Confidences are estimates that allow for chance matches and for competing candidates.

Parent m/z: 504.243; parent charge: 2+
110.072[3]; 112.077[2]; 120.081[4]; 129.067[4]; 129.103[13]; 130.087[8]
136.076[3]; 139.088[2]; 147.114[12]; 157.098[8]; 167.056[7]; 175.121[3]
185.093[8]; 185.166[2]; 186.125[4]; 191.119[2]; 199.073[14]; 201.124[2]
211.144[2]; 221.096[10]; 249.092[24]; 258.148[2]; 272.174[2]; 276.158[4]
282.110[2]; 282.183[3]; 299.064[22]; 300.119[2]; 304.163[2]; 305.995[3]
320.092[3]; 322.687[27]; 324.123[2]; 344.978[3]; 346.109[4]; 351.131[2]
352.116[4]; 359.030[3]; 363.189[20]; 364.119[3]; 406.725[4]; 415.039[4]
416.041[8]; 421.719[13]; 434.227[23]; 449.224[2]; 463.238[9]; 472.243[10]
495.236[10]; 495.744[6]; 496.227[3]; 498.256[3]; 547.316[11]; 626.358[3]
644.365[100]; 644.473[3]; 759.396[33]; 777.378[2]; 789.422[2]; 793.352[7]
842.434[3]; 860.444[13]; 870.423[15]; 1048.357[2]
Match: M(ox)TDPLASEK (confidence 99%)
Modified residues: oxidation on M1 | Chemical formula: C41H70N10O17S | Matched intensity: 68% | Cleavages seen: 8 of 8 | Taxon: Homo sapiens | Observed mass: 1006.471 Da
Explained peaks:
110.072[3] <none>; 112.077[2] <none>; 120.081[4] <none>; 129.067[4] <none>; 129.103[13] <y1-H2O>; 130.087[8] <y1-NH3>
136.076[3] <none>; 139.088[2] <none>; 147.114[12] <y1>; 157.098[8] <none>; 167.056[7] <none>; 175.121[3] <none>
185.093[8] <b2-CH4SO>; 185.166[2] <none>; 186.125[4] <none>; 191.119[2] <none>; 199.073[14] <none>; 201.124[2] <none>
211.144[2] <int. PL>; 221.096[10] <a2>; 249.092[24] <b2>; 258.148[2] <y2-H2O>; 272.174[2] <none>; 276.158[4] <y2>
282.110[2] <none>; 282.183[3] <int. PLA>; 299.064[22] <none>; 300.119[2] <b3-CH4SO>; 304.163[2] <none>; 305.995[3] <none>
320.092[3] <none>; 322.687[27] <y6++>; 324.123[2] <none>; 344.978[3] <none>; 346.109[4] <b3-H2O>; 351.131[2] <none>
352.116[4] <none>; 359.030[3] <none>; 363.189[20] <y3>; 364.119[3] <b3>; 406.725[4] <none>; 415.039[4] <none>
416.041[8] <none>; 421.719[13] <y8-H2O++>; 434.227[23] <y4>; 449.224[2] <none>; 463.238[9] <none>; 472.243[10] <precursor-CH4SO++>
495.236[10] <precursor-H2O++>; 495.744[6] <none>; 496.227[3] <none>; 498.256[3] <int. PLASE>; 547.316[11] <y5>; 626.358[3] <y6-H2O>
644.365[100] <y6>; 644.473[3] <none>; 759.396[33] <y7>; 777.378[2] <none>; 789.422[2] <none>; 793.352[7] <none>
842.434[3] <y8-H2O>; 860.444[13] <y8>; 870.423[15] <none>; 1048.357[2] <none>

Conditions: Organism of origin: Homo sapiens. Peptide fragmentation: HCD.